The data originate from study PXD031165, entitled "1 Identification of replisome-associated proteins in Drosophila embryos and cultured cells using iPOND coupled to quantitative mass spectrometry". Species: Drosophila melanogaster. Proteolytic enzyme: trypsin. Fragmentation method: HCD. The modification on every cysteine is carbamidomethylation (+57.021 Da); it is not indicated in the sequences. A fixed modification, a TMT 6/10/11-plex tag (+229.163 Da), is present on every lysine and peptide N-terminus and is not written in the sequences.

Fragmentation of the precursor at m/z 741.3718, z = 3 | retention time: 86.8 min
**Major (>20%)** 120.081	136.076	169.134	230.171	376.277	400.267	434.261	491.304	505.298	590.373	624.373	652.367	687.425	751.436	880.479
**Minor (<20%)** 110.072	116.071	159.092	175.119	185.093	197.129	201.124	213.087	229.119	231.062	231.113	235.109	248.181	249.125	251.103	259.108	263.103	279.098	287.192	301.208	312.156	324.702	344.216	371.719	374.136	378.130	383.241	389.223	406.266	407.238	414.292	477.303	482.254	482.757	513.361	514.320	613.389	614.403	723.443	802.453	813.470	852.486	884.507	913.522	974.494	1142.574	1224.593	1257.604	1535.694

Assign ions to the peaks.
376.28 = y1, 491.30 = y2, 590.37 = y3, 687.43 = y4, 344.22 = y4^2, 802.45 = y5, 287.19 = b1, 434.26 = b2, 505.30 = b3, 652.37 = b4, 751.44 = b5, 880.48 = b6, 1142.57 = b8, 1257.60 = b9, 1535.69 = b11, 406.27 = a2, 477.30 = a3, 624.37 = a4, 723.44 = a5, 852.49 = a6, 169.13 = internal PV-CO, 185.09 = internal DP-CO, 197.13 = internal PV, 201.12 = internal VE-CO, 213.09 = internal DP, 229.12 = internal VE, 231.06 = internal DD, 235.11 = internal FD-CO, 251.10 = internal DY-CO, 263.10 = internal FD, 279.10 = internal DY, 312.16 = internal DPV, 378.13 = internal FDD, 120.08 = F immonium, 136.08 = Y immonium, 230.17 = intact tag

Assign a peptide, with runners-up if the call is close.
GFAFVEFDDYDPVDK [0.99]

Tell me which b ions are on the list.
b1, b2, b3, b4, b5, b6, b8, b9 and b11.

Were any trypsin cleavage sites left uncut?
No missed sites.